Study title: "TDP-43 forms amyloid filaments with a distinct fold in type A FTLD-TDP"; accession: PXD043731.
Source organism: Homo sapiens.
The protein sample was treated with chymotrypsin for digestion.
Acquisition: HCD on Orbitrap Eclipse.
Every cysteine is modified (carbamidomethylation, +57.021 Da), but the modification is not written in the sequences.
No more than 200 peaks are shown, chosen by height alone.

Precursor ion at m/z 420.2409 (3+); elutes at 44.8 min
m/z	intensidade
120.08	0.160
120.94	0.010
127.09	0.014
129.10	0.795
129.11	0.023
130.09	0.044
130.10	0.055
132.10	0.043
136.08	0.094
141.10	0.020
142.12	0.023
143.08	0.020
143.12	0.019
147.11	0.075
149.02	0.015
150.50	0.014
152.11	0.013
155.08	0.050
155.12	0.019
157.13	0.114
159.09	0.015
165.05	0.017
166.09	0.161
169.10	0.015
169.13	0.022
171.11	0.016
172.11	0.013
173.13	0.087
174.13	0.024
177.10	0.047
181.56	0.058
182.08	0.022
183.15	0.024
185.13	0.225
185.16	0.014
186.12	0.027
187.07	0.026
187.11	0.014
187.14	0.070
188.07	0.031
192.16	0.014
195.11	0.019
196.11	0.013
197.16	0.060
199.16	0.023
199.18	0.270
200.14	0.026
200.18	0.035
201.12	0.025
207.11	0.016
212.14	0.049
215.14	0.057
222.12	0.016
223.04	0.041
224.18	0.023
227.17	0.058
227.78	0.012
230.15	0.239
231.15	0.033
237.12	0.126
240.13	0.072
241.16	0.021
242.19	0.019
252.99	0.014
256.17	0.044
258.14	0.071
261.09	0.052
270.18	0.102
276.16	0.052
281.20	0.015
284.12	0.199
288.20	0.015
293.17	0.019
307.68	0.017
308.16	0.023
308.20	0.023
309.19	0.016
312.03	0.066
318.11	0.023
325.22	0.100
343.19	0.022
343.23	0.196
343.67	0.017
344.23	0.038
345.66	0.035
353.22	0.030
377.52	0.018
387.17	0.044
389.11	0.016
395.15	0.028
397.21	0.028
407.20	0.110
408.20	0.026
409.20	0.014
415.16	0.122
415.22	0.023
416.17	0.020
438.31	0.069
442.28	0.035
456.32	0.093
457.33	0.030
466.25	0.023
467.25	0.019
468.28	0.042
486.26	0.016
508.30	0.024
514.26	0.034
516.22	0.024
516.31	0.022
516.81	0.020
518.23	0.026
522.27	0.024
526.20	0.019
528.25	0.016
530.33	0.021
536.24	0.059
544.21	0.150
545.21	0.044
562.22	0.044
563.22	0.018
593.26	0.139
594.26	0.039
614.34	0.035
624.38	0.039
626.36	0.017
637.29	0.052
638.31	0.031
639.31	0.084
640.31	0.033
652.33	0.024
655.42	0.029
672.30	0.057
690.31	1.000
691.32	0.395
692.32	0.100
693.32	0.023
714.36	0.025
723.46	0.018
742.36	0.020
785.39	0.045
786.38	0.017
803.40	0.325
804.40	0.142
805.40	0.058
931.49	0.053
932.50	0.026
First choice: ILTKLPGEMEK
Est. probability: 0.99
Mods: none
Calculated monoisotopic mass: 1257.7003 Da
Precursor mass error: +0.5 ppm
Backbone bonds with an ion: 9 of 10
Precursor neutral mass: 1257.701 Da
Fragment assignments:
147.11,y1
276.16,y2
407.20,y3
536.24,y4
593.26,y5
690.31,y6
345.66,y6(2+)
803.40,y7
931.49,y8
466.25,y8(2+)
227.17,b2
456.32,b4
129.10,y1-H2O
130.09,y1-NH3
258.14,y2-H2O
518.23,y4-H2O
672.30,y6-H2O
438.31,b4-H2O
199.18,a2
284.12,int(PGE)
318.11,int(GEM)
325.22,int(LTK-H2O)
343.23,int(LTK)
397.21,int(LPGE)
415.16,int(PGEM)
544.21,int(PGEME)
130.10,y1-H2O 13C
200.18,a2 13C
344.23,int(LTK) 13C
408.20,y3 13C
409.20,y3 13C2
416.17,int(PGEM) 13C
545.21,int(PGEME) 13C
594.26,y5 13C
691.32,y6 13C
692.32,y6 13C2
693.32,y6 13C3
804.40,y7 13C
805.40,y7 13C2